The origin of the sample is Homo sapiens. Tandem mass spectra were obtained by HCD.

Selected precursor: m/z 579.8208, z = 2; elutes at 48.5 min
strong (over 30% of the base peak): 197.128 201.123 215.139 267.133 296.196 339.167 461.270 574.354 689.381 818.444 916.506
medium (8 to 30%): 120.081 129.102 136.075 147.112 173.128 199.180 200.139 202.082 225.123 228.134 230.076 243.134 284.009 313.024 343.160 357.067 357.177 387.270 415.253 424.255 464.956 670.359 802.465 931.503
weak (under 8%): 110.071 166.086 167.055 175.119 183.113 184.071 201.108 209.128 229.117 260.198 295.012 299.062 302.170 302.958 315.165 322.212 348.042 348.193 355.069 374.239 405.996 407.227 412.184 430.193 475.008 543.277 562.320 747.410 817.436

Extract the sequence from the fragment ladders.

A neutral mass of 1157.627 Da follows from the precursor at m/z 579.8208 with charge 2+.

y series, C-terminal residue first, counted from water plus a proton (19.018):
y1 147.112: +128.094 = K
y2 260.198: +113.086 = L/I
y3 374.239: +114.041 = N
y4 461.270: +87.031 = S
y5 574.354: +113.084 = L/I
y6 689.381: +115.027 = D
y7 802.465: +113.084 = L/I
y8 916.506: +114.041 = N
Intact peptide (MH+) less the final y ion: 242.13 = possibly E + L/I, or K + N

b series, N-terminal residue first, counted from a proton (1.007):
b2 243.134: +242.127 = possibly E + L/I, or K + N
b3 357.177: +114.043 = N

Sequence with mass gaps: [242.127 Da]NLDLSNLK. L is written for L/I.

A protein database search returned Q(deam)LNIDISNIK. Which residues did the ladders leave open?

- Q(deam)L: calculated 242.127, observed 242.127
Whole peptide: calculated 1157.629 Da, measured 1157.627.

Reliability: 99%
Assignments:
147.112  y1
260.198  y2
374.239  y3
461.270  y4
574.354  y5
689.381  y6
802.465  y7
916.506  y8
243.134  b2
357.177  b3
129.102  y1-H2O
225.123  b2-H2O
339.167  b3-H2O
215.139  a2
173.128  internal IS-CO
183.113  internal IS-H2O
184.071  internal SN-H2O
200.139  internal LN-CO
201.123  internal IS
202.082  internal SN
228.134  internal LN
229.117  internal ID
315.165  internal ISN
343.160  internal NID
430.193  internal DISN